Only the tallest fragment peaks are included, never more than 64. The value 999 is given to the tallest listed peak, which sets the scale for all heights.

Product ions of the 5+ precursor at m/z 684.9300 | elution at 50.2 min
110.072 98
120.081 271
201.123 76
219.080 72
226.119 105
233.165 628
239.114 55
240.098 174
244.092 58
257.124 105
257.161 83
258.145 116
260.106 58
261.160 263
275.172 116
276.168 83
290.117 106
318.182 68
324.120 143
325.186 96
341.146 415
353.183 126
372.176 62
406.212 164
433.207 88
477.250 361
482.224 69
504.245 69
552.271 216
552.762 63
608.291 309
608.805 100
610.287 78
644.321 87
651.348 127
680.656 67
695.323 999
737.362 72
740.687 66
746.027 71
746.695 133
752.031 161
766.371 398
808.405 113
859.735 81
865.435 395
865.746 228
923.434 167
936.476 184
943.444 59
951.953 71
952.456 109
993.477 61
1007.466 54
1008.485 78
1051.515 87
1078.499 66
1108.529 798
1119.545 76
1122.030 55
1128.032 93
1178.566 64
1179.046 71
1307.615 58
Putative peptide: QQIEELEN(+0.98)HLATQANNSHITPQDLSMAMQK
Certainty: low, 50%
Could also be: QQIEELENHLATQ(+0.98)ANNSHITPQDLSMAMQK - very low, 15%; QQIEELENHLATQANN(+0.98)SHITPQDLSMAMQK - very low, 5%; QQIEELENHLATQAN(+0.98)NSHITPQDLSMAMQK - very low, 5%
Localization is not certain.
Neutral mass: 3419.614 Da
Identified fragments, assuming the first:
110.072 98 H immonium
120.081 271 n/a
201.123 76 n/a
219.080 72 n/a
226.119 105 n/a
233.165 628 n/a
239.114 55 b2-H2O
240.098 174 b2-NH3
244.092 58 n/a
257.124 105 b2
257.161 83 y2-H2O
258.145 116 y2-NH3
260.106 58 n/a
261.160 263 n/a
275.172 116 y2
276.168 83 n/a
290.117 106 internal SMA
318.182 68 n/a
324.120 143 n/a
325.186 96 n/a
341.146 415 internal PQD
353.183 126 b3-NH3
372.176 62 internal IEE
406.212 164 y3
433.207 88 n/a
477.250 361 y4
482.224 69 b4-NH3
504.245 69 n/a
552.271 216 n/a
552.762 63 n/a
608.291 309 y5
608.805 100 n/a
610.287 78 b5-H2O
644.321 87 n/a
651.348 127 n/a
680.656 67 n/a
695.323 999 y6
737.362 72 n/a
740.687 66 n/a
746.027 71 n/a
746.695 133 n/a
752.031 161 n/a
766.371 398 n/a
808.405 113 y7
859.735 81 n/a
865.435 395 n/a
865.746 228 n/a
923.434 167 y8
936.476 184 n/a
943.444 59 y17++
951.953 71 n/a
952.456 109 n/a
993.477 61 n/a
1007.466 54 n/a
1008.485 78 n/a
1051.515 87 n/a
1078.499 66 n/a
1108.529 798 n/a
1119.545 76 n/a
1122.030 55 n/a
1128.032 93 b20-H2O++
1178.566 64 n/a
1179.046 71 n/a
1307.615 58 n/a
Probable second peptide in the scan: FLGDAVDVFETR (2+), giving b2 261.160, y2 276.168, b3 318.182, b4 433.207, b5 504.245, y5 651.348, y6 766.371, y8 936.476, y10 1108.529

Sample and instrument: Sample organism: Homo sapiens. The proteins were cleaved with trypsin. Fragmentation was carried out by HCD.